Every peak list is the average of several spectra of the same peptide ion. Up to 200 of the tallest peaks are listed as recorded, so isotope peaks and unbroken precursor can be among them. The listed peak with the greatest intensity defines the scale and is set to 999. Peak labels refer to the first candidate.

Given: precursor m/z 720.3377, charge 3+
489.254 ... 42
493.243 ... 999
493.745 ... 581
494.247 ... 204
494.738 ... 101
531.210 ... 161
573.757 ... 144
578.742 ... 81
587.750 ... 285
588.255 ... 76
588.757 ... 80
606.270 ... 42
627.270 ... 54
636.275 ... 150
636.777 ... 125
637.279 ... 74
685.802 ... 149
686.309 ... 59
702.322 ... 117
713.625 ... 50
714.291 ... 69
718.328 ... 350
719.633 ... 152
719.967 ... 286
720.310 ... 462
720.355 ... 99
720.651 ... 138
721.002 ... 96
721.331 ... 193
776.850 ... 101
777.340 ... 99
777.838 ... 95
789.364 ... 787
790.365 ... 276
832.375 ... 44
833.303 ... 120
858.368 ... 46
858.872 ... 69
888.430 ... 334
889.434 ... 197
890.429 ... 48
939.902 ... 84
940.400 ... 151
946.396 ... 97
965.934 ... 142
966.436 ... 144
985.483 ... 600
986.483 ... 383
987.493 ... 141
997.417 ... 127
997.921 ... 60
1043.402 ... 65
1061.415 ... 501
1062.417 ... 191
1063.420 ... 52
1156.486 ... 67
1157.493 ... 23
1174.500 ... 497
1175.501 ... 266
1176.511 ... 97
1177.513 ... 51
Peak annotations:
m/z 489.254: y4
m/z 718.328: y6
m/z 789.364: y7
m/z 888.430: y8
m/z 985.483: y9
m/z 493.243: y9^2
m/z 965.934: y17^2
m/z 702.322: b6
m/z 946.396: b8
m/z 1061.415: b9
m/z 531.210: b9^2
m/z 1174.500: b10
m/z 587.750: b10^2
m/z 636.275: b11^2
m/z 685.802: b12^2
m/z 1043.402: b9-18
m/z 1156.486: b10-18
m/z 578.742: b10-18^2
m/z 627.270: b11-18^2
m/z 493.745: y9^2 isotope
m/z 494.247: y9^2 2nd isotope
m/z 588.255: b10^2 isotope
m/z 588.757: b10^2 2nd isotope
m/z 636.777: b11^2 isotope
m/z 637.279: b11^2 2nd isotope
m/z 686.309: b12^2 isotope
m/z 790.365: y7 isotope
m/z 889.434: y8 isotope
m/z 890.429: y8 2nd isotope
m/z 966.436: y17^2 isotope
m/z 986.483: y9 isotope
m/z 987.493: y9 2nd isotope
m/z 1062.417: b9 isotope
m/z 1063.420: b9 2nd isotope
m/z 1157.493: b10-18 isotope
m/z 1175.501: b10 isotope
m/z 1176.511: b10 2nd isotope
m/z 1177.513: b10 3rd isotope
Proposed peptide: VEDEKTEDDLPVADNDVQK
Estimated confidence: high
Modified residues: none
Elemental formula: C89H143N23O39
Calculated monoisotopic mass: 2157.9914 Da
Share of listed intensity explained: 75%
Bonds covered: 9 of 18
Order not fixed by the main ion series: V1-E2, D3-T6, E7-D8, D14-N15, D16-K19

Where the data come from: Source species: Zea mays. The spectra were recorded with CID fragmentation.